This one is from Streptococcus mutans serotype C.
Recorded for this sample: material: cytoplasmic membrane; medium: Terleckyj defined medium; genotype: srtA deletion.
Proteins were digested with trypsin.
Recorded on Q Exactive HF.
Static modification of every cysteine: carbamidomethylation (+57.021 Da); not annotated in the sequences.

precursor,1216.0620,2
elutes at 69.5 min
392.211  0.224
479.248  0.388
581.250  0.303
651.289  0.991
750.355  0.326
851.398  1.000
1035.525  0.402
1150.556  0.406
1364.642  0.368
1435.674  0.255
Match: SYKSDWTQADVDALTVGDSSTGK, probability 0.90
Precursor mass error: -3.8 ppm | Backbone bonds with an ion: 10 of 22 | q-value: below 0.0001 | From protein: MFS transporter (IGS65_006205, A0AAX1K0G0) | Position in protein: 317-339 | Species: Streptococcus mutans | Measured neutral mass: 2430.109 Da | Residues whose order the peaks leave open: S1-D5, W6-Q8, D10-V11, A13-L14, G17-D18, S20-K23
Labelled peaks:
ion	m/z
y4	392.211
y5	479.248
b5	581.250
y7	651.289
y8	750.355
y9	851.398
y11	1035.525
y12	1150.556
y14	1364.642
y15	1435.674